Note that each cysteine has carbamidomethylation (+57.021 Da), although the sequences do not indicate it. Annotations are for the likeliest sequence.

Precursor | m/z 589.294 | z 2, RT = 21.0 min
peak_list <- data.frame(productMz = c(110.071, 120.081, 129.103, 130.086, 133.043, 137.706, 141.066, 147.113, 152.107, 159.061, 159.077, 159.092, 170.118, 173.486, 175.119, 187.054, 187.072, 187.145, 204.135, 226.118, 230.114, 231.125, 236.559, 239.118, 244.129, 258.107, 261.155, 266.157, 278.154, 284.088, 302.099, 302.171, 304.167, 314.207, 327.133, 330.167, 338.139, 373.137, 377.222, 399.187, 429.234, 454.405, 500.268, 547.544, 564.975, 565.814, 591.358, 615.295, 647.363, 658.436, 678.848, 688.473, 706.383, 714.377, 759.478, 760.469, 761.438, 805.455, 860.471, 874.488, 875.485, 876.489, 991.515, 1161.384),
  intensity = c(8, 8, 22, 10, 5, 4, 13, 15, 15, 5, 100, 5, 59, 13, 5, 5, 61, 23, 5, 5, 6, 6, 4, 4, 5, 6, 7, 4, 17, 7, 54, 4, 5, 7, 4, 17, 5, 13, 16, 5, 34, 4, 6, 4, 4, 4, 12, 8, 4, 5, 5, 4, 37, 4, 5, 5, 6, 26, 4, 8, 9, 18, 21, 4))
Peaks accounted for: y1 (147.11); y2 (278.15); y3 (377.22); y4 (591.36); y5 (706.38); y6 (805.46); y7 (876.49); y8 (991.52); b2 (187.07); b3 (302.10); b4 (373.14); y1-H2O (129.10); y1-NH3 (130.09); b3-H2O (284.09); a2 (159.08); int ADA (258.11); int DK[+86.0368]-CO (302.17); int K[+86.0368]V (314.21); int DK[+86.0368] (330.17); int VDK[+86.0368] (429.23)
Candidate: DADAVDK[+86.0368]VMK (confidence 0.90)
Modifications: hydroxyisobutyrylation on K7
Elemental formula: C49H84N12O19S
Bond coverage: 8 of 9
Protein match: Protein S100-A1 (S100a1, P56565)
Protein positions: 51-60
Species: Mus musculus

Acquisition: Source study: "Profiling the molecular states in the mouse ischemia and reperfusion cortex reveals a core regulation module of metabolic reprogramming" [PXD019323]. Organism: Mus musculus. Proteolysis: trypsin. Instrument and fragmentation method: Q Exactive Plus, HCD.